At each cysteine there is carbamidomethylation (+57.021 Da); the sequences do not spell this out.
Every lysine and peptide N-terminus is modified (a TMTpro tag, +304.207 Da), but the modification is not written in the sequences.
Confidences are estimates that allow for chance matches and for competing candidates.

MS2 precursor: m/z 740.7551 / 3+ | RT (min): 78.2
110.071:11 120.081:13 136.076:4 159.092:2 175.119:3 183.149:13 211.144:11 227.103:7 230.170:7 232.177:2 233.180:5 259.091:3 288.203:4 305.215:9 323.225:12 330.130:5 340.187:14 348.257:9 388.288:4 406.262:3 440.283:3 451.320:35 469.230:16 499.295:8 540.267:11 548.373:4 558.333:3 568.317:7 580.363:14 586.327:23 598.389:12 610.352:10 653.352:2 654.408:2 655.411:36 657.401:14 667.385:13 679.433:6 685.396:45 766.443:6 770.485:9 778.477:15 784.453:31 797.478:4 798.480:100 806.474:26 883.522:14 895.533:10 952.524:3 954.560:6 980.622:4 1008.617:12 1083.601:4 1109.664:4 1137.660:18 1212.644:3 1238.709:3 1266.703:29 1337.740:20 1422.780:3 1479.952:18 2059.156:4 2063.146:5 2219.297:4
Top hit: GHSVLPLEEAVEGFK - firm
Chemical formula: C89[13C]14H164N20[15N]4O29 | Theoretical neutral mass: 2219.2447 Da | Share of listed intensity explained: 76% | Bonds covered: 13 of 14 | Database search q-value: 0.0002
Matched peaks:
110.071 11 H immonium
120.081 13 F immonium
136.076 4 unassigned
159.092 2 unassigned
175.119 3 unassigned
183.149 13 int(LP-CO)
211.144 11 int(LP)
227.103 7 unassigned
230.170 7 unassigned
232.177 2 unassigned
233.180 5 unassigned
259.091 3 int(EE)
288.203 4 unassigned
305.215 9 cleaved tag
323.225 12 unassigned
330.130 5 int(EEA)
340.187 14 int(PLE)
348.257 9 unassigned
388.288 4 unassigned
406.262 3 unassigned
440.283 3 unassigned
451.320 35 y1
469.230 16 int(PLEE)
499.295 8 b2
540.267 11 int(PLEEA)
548.373 4 unassigned
558.333 3 a3
568.317 7 b3-H2O
580.363 14 unassigned
586.327 23 b3
598.389 12 y2
610.352 10 unassigned
653.352 2 unassigned
654.408 2 unassigned
655.411 36 y3
657.401 14 a4
667.385 13 b4-H2O
679.433 6 unassigned
685.396 45 b4
766.443 6 y4-H2O
770.485 9 a5
778.477 15 unassigned
784.453 31 y4
797.478 4 unassigned
798.480 100 b5
806.474 26 unassigned
883.522 14 y5
895.533 10 b6
952.524 3 unassigned
954.560 6 y6
980.622 4 a7
1008.617 12 b7
1083.601 4 y7
1109.664 4 a8
1137.660 18 b8
1212.644 3 y8
1238.709 3 a9
1266.703 29 b9
1337.740 20 b10
1422.780 3 y10
1479.952 18 unassigned
2059.156 4 unassigned
2063.146 5 unassigned
2219.297 4 unassigned
Probable co-eluting peptide: TFGPVPEFSGDTVEK (3+), giving 580.363 (y2) | 610.352 (b3) | 679.433 (y3) | 806.474 (b5) | 952.524 (y6)

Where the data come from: Sample origin: Rattus norvegicus. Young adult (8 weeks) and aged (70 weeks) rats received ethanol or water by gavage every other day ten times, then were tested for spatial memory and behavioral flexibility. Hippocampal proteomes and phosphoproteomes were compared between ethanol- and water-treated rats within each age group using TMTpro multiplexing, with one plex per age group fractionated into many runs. Experimental condition: material: hippocampus; time: aged (70 weeks old at start); tmt mix: ethanol gavage and water gavage rats; fraction: 1. Enzyme used for proteolysis: trypsin. The measurements were made on Q Exactive HF.